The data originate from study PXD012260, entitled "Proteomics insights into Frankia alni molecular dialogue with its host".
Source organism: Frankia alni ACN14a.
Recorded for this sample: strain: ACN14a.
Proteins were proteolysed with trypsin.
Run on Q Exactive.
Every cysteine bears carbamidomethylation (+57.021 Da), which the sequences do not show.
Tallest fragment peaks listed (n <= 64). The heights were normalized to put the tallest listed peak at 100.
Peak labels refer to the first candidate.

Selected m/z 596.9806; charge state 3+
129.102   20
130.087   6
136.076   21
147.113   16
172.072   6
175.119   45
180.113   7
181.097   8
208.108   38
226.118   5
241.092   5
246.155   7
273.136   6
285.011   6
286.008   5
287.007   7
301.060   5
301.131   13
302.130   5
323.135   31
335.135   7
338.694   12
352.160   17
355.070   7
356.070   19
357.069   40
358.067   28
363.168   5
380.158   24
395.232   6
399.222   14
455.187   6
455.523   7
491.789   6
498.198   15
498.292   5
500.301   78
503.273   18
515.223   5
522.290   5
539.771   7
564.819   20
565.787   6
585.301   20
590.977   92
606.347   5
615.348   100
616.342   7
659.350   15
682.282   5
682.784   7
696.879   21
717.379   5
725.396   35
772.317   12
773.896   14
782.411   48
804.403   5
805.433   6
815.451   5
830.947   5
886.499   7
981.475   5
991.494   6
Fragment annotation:
m/z 615.348: y_10^2
m/z 590.977: parent-H2O^3
m/z 500.301: y_8^2
m/z 782.411: y_13^2
m/z 175.119: y_1
m/z 208.108: b_2-H2O
m/z 725.396: y_12^2
m/z 323.135: b_3-NH3
m/z 380.158: b_4-NH3
m/z 696.879: y_11^2
m/z 136.076: imm(Y)
m/z 564.819: y_9^2
m/z 659.350: y_5-NH3
m/z 773.896: y_13-NH3^2
m/z 772.317: b_7-H2O
m/z 338.694: y_5^2
m/z 335.135: internal NGY
m/z 395.232: y_6^2
m/z 172.072: internal NG
m/z 491.789: y_8-NH3^2
m/z 606.347: y_10-H2O^2
m/z 830.947: y_14^2
m/z 522.290: y_4-NH3
m/z 226.118: b_2
Candidate: QPNGYTEPILHAHRR (99%)
Precursor error: +1.1 ppm
Bond coverage: 10 of 14
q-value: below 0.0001
Residues the ladder does not order: P8-I9, H11-R14